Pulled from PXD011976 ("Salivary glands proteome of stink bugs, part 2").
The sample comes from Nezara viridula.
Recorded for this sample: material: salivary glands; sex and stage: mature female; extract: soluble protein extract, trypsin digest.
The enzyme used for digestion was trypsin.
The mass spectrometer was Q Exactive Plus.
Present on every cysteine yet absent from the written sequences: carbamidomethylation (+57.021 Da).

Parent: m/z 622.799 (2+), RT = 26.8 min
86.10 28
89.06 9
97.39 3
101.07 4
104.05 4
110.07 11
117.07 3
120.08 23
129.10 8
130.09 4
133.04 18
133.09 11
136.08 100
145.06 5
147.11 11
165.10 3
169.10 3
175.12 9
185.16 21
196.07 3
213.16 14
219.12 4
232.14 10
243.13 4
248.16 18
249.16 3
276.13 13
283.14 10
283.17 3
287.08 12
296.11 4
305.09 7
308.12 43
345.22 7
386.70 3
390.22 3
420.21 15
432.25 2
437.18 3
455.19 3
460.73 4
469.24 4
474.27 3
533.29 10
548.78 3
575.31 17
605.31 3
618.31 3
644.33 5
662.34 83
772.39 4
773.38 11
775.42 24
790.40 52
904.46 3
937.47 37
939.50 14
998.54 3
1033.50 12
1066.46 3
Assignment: SGYFQSTELGR
Estimated probability: 0.99
Modified residues: none
Theoretical neutral mass: 1243.5833 Da
Intensity explained: 63%
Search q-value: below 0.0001
Protein match: U5 small nuclear ribonucleoprotein 200 kDa helicase (NEZAVI_LOCUS8789, A0A9P0MQI2)
Residues: 972-982
Species: Nezara viridula
Precursor neutral mass: 1243.583 Da
Residues the ladder does not order: S1-G2
Ions assigned:
86.10: imm(L/I)
101.07: imm(Q)
117.07: a2
120.08: imm(F)
136.08: imm(Y)
145.06: b2
175.12: y1
232.14: y2
243.13: EL internal
276.13: FQ internal
308.12: b3
345.22: y3
386.70: y7-H2O 2+
437.18: b4-H2O
455.19: b4
460.73: y8-NH3 2+
469.24: y8 2+
474.27: y4
575.31: y5
644.33: y6-H2O
662.34: y6
772.39: y7-H2O
773.38: y7-NH3
790.40: y7
937.47: y8